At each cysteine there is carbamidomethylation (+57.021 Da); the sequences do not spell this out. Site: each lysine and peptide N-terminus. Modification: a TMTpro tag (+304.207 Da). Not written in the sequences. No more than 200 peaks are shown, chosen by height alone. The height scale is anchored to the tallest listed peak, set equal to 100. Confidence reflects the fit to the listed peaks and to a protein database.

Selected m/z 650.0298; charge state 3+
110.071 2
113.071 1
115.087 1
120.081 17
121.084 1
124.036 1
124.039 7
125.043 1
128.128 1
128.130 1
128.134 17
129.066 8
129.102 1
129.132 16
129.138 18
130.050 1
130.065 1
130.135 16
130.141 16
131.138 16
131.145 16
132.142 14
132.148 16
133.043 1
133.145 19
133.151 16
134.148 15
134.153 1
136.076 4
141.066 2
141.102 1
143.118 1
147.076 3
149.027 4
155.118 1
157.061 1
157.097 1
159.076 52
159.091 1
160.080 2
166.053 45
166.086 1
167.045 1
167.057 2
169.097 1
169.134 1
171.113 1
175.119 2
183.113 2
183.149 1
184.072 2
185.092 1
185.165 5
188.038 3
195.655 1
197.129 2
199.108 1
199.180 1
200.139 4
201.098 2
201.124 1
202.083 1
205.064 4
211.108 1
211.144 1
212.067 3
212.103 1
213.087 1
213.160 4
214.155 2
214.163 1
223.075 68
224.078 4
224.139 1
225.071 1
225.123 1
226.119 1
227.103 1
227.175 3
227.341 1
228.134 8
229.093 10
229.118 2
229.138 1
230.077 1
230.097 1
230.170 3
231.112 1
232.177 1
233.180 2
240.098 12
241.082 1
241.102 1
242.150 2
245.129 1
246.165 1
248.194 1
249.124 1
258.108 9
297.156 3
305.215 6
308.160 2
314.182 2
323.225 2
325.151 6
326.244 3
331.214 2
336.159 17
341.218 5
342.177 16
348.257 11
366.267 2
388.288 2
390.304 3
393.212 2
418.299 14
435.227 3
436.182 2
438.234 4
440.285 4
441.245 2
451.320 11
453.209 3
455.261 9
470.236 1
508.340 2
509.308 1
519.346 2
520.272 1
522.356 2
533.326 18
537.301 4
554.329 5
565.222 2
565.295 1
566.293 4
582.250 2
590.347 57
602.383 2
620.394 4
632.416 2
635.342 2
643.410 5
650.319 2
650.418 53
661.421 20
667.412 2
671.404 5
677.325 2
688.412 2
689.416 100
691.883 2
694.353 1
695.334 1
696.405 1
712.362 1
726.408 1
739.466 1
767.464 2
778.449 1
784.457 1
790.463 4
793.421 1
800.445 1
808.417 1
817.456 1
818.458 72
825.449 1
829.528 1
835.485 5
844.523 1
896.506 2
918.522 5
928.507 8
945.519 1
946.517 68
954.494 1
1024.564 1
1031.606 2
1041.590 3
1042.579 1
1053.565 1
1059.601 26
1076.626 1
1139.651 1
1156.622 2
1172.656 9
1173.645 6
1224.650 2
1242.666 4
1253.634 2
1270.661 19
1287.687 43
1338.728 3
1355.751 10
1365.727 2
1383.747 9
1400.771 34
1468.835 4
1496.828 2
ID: IDGVEQLNNILVIGM[+15.9949]
Reliability: 99%
Calculated mass: 1947.0672 Da
Precursor error: +0.2 ppm
Termini: one end was not made by the enzyme
Order not fixed by the main ion series: none
Peak annotations:
- tag reporter, 128.128
- tag reporter, 128.130
- tag reporter, 128.134
- int GV-CO, 129.102
- tag reporter, 129.132
- tag reporter, 129.138
- tag reporter, 130.135
- tag reporter, 130.141
- tag reporter, 131.138
- tag reporter, 131.145
- tag reporter, 132.142
- tag reporter, 132.148
- tag reporter, 133.145
- tag reporter, 133.151
- tag reporter, 134.148
- tag reporter, 134.153
- int IG-CO, 143.118
- int GV, 157.097
- y2-CH4SO, 159.076
- y2-CH4SO isotope, 160.080
- y1, 166.053
- y1 isotope, 167.057
- int IG, 171.113
- int LV-CO, 185.165
- int IL-CO, 199.180
- int LN-CO, 200.139
- int NN-CO, 201.098
- int VE-CO, 201.124
- y2-H2O, 205.064
- int VE-H2O, 211.108
- int LV, 213.160
- int QL-CO, 214.155
- int LV isotope, 214.163
- y2, 223.075
- y2 isotope, 224.078
- int IL, 227.175
- int LN, 228.134
- int NN, 229.093
- int VE, 229.118
- int LN isotope, 229.138
- int EQ-H2O, 240.098
- int EQ-H2O isotope, 241.102
- int QL, 242.150
- int EQ, 258.108
- whole tag, 305.215
- int ILV, 326.244
- y3, 336.159
- int NIL, 341.218
- int LNN, 342.177
- a1, 390.304
- b1, 418.299
- y4, 435.227
- int NILV, 440.285
- int LNNI, 455.261
- int QLNN, 470.236
- b2, 533.326
- b3, 590.347
- a4, 661.421
- b4-H2O, 671.404
- b4, 689.416
- a5, 790.463
- b5-H2O, 800.445
- b5, 818.458
- a6, 918.522
- b6-H2O, 928.507
- b6, 946.517
- a7, 1031.606
- b7-H2O, 1041.590
- b7-NH3, 1042.579
- b7, 1059.601
- b8-NH3, 1156.622
- b8, 1173.645
- b9-NH3, 1270.661
- b9, 1287.687
- b10-NH3, 1383.747
- b10, 1400.771
- b11-NH3, 1496.828

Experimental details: Species sampled: Rattus norvegicus. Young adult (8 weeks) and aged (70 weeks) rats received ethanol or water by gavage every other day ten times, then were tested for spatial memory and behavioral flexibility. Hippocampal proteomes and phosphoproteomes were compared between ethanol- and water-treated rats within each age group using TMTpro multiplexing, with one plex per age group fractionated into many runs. Sample details: material: hippocampus; time: aged (70 weeks old at start); tmt mix: ethanol gavage and water gavage rats; fraction: 7. The proteins underwent trypsin digestion. Spectra from Q Exactive HF.